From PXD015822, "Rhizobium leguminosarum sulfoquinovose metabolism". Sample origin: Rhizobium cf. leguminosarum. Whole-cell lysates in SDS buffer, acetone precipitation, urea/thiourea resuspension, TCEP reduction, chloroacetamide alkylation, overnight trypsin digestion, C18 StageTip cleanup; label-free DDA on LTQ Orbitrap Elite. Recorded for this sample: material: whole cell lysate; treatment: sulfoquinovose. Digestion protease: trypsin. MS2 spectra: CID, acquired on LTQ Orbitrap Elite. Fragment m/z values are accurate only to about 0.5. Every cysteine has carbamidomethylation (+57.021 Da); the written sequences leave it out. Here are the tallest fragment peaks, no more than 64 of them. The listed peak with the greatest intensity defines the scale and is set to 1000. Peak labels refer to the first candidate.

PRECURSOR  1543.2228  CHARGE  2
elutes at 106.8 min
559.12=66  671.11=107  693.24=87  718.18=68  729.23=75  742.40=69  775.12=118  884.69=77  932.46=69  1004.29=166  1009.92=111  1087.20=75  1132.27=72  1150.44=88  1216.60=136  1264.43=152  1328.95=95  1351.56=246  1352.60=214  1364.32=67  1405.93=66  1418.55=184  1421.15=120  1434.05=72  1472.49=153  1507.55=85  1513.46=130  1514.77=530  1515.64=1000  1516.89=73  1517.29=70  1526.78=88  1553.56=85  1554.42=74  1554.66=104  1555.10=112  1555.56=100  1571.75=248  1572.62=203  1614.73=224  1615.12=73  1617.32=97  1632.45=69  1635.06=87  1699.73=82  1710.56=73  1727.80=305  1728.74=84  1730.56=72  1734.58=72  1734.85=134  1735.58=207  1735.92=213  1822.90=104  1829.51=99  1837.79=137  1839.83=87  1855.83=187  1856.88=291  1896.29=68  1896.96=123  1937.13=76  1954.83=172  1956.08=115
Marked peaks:
* 559.12 = y5
* 775.12 = y7
* 1150.44 = y10
* 1264.43 = y11
* 1351.56 = y12
* 1514.77 = y13
* 1727.80 = y15
* 1855.83 = y16
* 1954.83 = y17
* 1328.95 = y23++
* 671.11 = b6
* 1472.49 = b13
* 1571.75 = b14
* 1734.85 = b15
* 1710.56 = y15-NH3
* 1837.79 = y16-H2O
* 1421.15 = y25-H2O++
* 1553.56 = b14-H2O
* 1554.66 = b14-NH3
* 1352.60 = y12 isotope
* 1554.42 = b14-H2O isotope
* 1572.62 = b14 isotope
* 1728.74 = y15 isotope
Likeliest peptide: LIDSLEDDDDVQNVYSNFEVSEEVLAK
How sure: fairly high
Modified residues: none
Formula: C133H205N31O53
Calculated mass: 3084.4299 Da
Precursor mass error: +0.4 ppm